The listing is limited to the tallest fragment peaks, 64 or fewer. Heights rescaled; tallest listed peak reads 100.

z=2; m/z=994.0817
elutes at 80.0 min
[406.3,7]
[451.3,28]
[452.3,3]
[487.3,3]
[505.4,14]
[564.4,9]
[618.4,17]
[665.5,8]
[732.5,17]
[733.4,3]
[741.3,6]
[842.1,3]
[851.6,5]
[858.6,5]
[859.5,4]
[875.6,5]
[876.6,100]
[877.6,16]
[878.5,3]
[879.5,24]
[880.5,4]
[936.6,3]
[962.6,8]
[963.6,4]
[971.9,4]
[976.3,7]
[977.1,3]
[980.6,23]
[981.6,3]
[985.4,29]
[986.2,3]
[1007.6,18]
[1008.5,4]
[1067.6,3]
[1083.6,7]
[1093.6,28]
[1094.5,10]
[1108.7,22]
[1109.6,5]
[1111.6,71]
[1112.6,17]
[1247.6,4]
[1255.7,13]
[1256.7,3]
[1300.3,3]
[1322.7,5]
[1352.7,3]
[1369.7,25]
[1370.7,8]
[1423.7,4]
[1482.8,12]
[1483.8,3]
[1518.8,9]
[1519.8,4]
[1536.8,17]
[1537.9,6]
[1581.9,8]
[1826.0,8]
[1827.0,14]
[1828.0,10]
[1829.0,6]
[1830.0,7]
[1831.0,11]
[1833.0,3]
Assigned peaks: y(5) = 876.6, b(7) = 1111.6, precursor-H2O(2+) = 985.4, y(1) = 451.3, b(7)-H2O = 1093.6, y(9) = 1369.7, b(5) = 879.5, b(6) = 980.6, y(7) = 1108.7, y(6) = 1007.6, b(11) = 1536.8, b(3) = 618.4, b(7) isotope = 1112.6, b(4) = 732.5, y(5) isotope = 877.6, b(2) = 505.4, y(8) = 1255.7, y(10) = 1482.8, b(7)-H2O isotope = 1094.5, y(2) = 564.4, b(11)-H2O = 1518.8, y(3) = 665.5, y(9) isotope = 1370.7, b(6)-H2O = 962.6, y(11) = 1581.9, b(1) = 406.3, a(7) = 1083.6, b(11) isotope = 1537.9, a(5) = 851.6, y(5)-H2O = 858.6, b(9) = 1322.7, y(7) isotope = 1109.6, y(6) isotope = 1008.5, b(5) isotope = 880.5, b(10) = 1423.7, y(8) isotope = 1256.7, y(10) isotope = 1483.8, y(1) isotope = 452.3, b(6) isotope = 981.6, b(4) isotope = 733.4, b(2)-H2O = 487.3, y(9)-NH3 = 1352.7
Candidates, best first:
1. [TMTpro]-TVINFTMPNTIK[TMTpro] (0.99)
Theoretical neutral mass: 1986.1469 Da; Explained intensity: 84%; Protein: Probable ATP-dependent RNA helicase DDX27 (DDX27, Q96GQ7); Residues: 503-514; Taxon: Homo sapiens; Observed mass: 1986.149 Da

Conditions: Derived from Homo sapiens. The sample: strain: neuroblastoma cell line expressing inducible ALK-BirA*; material: cells; extract: streptavidin pull-down of biotinylated proteins. The proteins were cleaved with trypsin. The instrument in this experiment was Orbitrap Fusion Lumos; ions were fragmented by CID. The fragment scans are low resolution (about ±0.5 m/z).